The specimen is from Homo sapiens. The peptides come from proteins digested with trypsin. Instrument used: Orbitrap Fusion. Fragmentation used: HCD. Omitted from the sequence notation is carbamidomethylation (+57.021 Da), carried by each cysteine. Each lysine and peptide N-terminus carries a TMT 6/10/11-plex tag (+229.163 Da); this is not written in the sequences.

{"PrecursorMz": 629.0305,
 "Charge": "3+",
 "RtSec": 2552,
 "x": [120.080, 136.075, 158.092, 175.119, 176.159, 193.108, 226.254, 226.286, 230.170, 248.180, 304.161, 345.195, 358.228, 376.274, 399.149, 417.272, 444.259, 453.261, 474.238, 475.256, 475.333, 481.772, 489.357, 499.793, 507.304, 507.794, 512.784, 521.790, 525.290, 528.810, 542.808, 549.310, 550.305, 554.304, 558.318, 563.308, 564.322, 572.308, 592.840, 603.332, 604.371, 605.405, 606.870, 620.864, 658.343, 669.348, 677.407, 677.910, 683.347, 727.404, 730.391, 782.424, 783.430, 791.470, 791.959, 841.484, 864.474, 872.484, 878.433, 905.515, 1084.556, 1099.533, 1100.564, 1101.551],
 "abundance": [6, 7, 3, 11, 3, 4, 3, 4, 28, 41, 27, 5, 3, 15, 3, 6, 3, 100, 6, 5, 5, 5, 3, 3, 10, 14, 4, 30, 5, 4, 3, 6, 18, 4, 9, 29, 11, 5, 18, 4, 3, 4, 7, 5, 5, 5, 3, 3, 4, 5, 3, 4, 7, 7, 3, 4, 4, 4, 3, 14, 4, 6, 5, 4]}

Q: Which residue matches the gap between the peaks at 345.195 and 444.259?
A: They sit 99.064 apart, and that matches valine (V) (residue mass 99.068).

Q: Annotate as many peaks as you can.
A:
- 175.119: y1 +R
- 304.161: y2 +E
- 872.484: y7
- 1084.556: y9 +PD
- 345.195: b1 +D
- 444.259: b2 +V
- 507.304: b5 2+ +KPD
- 564.322: b6 2+ +N
- 620.864: b7 2+ +I
- 677.407: b8 2+ +L
- 791.470: b10 2+ +LD
- 158.092: y1-NH3
- 230.170: tag ion
- 677.910: b8 2+ 13C

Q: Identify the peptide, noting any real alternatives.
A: DVKPDNILLDER (0.99)

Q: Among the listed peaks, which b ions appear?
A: b1, b2, b5, b6, b7, b8 and b10.

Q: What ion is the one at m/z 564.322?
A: m/z 564.322 = b6 2+; the first 6 residues (DVKPDN), charge 2+.

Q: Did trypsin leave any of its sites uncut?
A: Count: 0.